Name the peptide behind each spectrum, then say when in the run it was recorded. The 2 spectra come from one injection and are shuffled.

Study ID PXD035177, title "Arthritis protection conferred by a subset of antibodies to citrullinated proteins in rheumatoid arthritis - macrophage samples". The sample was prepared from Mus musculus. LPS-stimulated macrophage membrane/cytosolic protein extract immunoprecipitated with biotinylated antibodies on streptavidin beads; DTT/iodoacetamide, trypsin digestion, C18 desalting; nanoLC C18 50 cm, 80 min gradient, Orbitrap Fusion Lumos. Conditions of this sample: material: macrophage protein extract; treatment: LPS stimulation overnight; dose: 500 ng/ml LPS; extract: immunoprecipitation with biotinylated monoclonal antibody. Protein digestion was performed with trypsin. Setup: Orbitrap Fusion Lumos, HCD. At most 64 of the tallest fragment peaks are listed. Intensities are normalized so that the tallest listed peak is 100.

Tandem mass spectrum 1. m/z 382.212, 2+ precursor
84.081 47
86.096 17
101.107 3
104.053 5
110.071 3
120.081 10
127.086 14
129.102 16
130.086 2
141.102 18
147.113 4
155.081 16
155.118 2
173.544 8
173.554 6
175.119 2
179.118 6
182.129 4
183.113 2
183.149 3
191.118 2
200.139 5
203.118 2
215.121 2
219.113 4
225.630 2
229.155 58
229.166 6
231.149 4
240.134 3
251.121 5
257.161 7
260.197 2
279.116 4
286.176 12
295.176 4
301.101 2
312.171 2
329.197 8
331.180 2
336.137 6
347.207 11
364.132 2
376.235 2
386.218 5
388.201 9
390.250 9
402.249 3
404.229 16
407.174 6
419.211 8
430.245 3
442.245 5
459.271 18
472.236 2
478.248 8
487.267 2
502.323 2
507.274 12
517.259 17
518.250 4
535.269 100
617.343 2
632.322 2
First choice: KAFMGPL
Match probability: 95%
Explained peaks:
84.081,imm(K-NH3)
86.096,imm(L/I)
101.107,a(1)
104.053,imm(M)
120.081,imm(F)
127.086,int GP-CO
155.081,int GP
182.129,b(2)-H2O
183.113,b(2)-NH3
191.118,int AF-CO
200.139,b(2)
219.113,int AF
229.155,y(2)
251.121,int FM-CO
279.116,int FM
286.176,y(3)
329.197,b(3)-H2O
336.137,int FMG
347.207,b(3)
407.174,int AFMG
478.248,b(4)
507.274,a(5)
517.259,b(5)-H2O
535.269,b(5)
632.322,b(6)
RT (min): 40.8

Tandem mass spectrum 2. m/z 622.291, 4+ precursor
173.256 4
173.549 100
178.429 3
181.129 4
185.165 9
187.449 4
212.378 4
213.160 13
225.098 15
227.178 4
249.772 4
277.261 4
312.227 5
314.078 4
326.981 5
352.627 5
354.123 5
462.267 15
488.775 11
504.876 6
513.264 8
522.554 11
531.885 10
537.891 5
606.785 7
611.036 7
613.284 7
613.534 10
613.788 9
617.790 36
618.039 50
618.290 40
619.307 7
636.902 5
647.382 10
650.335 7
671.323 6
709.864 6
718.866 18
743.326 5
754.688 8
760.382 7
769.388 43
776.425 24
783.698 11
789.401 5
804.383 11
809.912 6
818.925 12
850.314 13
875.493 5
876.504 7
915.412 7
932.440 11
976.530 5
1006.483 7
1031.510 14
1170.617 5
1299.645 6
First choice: HSSYSC[+57.0215]QVTHEGHTVEK[+57.0215]SLSR
Match probability: 90%
Explained peaks:
225.098,b(2)
352.627,b(6)-H2O++
462.267,y(4)
488.775,y(8)++
513.264,y(13)+++
537.891,b(14)+++
617.790,precursor-H2O++++
618.039,precursor-NH3++++
618.290,precursor-NH3++++ isotope
647.382,y(5)
650.335,y(11)++
671.323,y(17)+++
709.864,y(12)-H2O++
718.866,y(12)++
754.688,y(19)+++
760.382,y(13)-H2O++
769.388,y(13)++
776.425,y(6)
783.698,y(20)+++
809.912,y(14)-H2O++
818.925,y(14)++
850.314,b(7)
875.493,y(7)
976.530,y(8)
1006.483,y(17)++
1170.617,y(10)
RT (min): 21.0